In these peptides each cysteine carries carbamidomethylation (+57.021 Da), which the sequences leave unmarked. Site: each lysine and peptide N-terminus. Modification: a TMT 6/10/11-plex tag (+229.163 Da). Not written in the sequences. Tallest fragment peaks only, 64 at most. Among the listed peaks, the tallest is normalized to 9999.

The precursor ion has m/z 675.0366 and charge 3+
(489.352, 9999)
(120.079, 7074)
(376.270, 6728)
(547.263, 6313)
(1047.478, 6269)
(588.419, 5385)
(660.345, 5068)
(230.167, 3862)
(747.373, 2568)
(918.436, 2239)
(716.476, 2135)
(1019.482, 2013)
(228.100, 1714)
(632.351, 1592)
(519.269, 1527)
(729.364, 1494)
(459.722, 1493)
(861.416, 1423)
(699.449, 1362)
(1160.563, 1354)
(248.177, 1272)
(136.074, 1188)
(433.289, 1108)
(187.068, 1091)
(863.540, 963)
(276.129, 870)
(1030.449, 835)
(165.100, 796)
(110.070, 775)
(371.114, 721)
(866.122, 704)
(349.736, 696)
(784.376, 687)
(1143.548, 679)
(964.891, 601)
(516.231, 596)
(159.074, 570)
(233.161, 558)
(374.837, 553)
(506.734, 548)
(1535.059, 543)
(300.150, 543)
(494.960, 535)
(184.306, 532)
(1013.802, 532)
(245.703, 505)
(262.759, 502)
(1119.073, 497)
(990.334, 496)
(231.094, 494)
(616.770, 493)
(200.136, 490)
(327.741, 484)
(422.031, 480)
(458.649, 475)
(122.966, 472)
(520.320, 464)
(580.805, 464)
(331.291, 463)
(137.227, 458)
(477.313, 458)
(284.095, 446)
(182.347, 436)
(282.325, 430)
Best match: D(-18.01)GYISNGELFQVLK [0.85] / none of these [0.15]
PTMs: dehydration on D1
Mass error: -15.4 ppm
Matched intensity: 75%
Protein: Calcineurin subunit B type 1 (Ppp3r1, Q63810)
Protein's organism: Mus musculus
Stretches of unproven order: D1-Y3
Annotated peaks:
376.270 y1
489.352 y2
588.419 y3
716.476 y4
863.540 y5
547.263 b3
660.345 b4
747.373 b5
861.416 b6
918.436 b7
1047.478 b8
1160.563 b9
699.449 y4-NH3
729.364 b5-H2O
1030.449 b8-NH3
519.269 a3
632.351 a4
1019.482 a8
159.074 internal-GE-CO
187.068 internal-GE
276.129 internal-FQ
300.150 internal-GEL
120.079 imm F
136.074 imm Y
230.167 whole tag

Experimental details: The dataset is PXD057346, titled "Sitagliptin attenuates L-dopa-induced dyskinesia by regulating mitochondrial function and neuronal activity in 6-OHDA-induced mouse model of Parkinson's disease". Source organism: Mus musculus. Proteolysis was carried out with trypsin. The fragmentation method was HCD, and the measurements were made on Orbitrap Exploris 240.